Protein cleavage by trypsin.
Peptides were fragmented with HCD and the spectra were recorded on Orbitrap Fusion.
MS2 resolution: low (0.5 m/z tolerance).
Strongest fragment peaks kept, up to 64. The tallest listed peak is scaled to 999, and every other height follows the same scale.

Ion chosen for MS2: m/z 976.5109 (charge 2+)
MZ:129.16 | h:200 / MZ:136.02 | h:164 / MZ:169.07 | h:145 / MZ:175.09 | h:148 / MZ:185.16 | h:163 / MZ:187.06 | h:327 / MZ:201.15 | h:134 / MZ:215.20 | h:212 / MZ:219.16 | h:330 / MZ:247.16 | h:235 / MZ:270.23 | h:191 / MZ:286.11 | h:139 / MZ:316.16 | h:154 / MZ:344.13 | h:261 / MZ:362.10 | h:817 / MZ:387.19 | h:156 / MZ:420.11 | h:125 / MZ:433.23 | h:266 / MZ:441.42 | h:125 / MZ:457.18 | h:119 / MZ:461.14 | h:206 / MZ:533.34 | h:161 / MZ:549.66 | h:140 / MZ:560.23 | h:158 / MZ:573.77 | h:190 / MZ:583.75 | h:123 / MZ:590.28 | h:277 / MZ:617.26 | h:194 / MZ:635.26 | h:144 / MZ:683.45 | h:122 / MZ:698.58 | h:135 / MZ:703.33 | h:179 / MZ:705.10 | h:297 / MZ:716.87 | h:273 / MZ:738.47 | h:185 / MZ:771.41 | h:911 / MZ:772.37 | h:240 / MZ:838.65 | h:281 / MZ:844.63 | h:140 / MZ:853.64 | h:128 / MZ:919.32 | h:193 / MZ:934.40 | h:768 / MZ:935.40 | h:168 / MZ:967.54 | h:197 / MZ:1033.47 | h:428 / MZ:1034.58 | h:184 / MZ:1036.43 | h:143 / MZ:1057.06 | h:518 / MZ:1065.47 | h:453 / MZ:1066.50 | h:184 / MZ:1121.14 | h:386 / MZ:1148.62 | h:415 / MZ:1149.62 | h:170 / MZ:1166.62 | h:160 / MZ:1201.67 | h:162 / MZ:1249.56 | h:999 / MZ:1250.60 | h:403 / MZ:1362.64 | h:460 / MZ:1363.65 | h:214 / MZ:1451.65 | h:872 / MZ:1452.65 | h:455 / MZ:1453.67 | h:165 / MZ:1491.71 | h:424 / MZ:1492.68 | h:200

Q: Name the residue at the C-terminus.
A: Lysine (K)

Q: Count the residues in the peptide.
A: The peptide is 17 residues long.

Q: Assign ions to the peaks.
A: y5 = 560.23; y7 = 771.41; y8 = 934.40; y9 = 1033.47; y10 = 1148.62; y11 = 1249.56; y12 = 1362.64; y13 = 1491.71; y15 2+ = 853.64; b2 = 247.16; b3 = 362.10; b4 = 461.14; b5 = 590.28; b6 = 703.33; b8 = 919.32; y2-NH3 = 187.06; b3-H2O = 344.13; a2 = 219.16; a4 = 433.23; precursor-H2O 2+ = 967.54; immonium Y = 136.02; y7 iso1 = 772.37; y8 iso1 = 935.40; y9 iso1 = 1034.58; y10 iso1 = 1149.62; y11 iso1 = 1250.60; y12 iso1 = 1363.65; y13 iso1 = 1492.68

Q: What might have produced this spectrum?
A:
- FVDVEITDVYPNSLRGK	0.99

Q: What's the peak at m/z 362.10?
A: m/z 362.10: b3, the first 3 residues (FVD), charge 1+.

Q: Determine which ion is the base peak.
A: What appears at m/z 1249.56 is y11, namely the last 11 residues (TDVYPNSLRGK), charge 1+.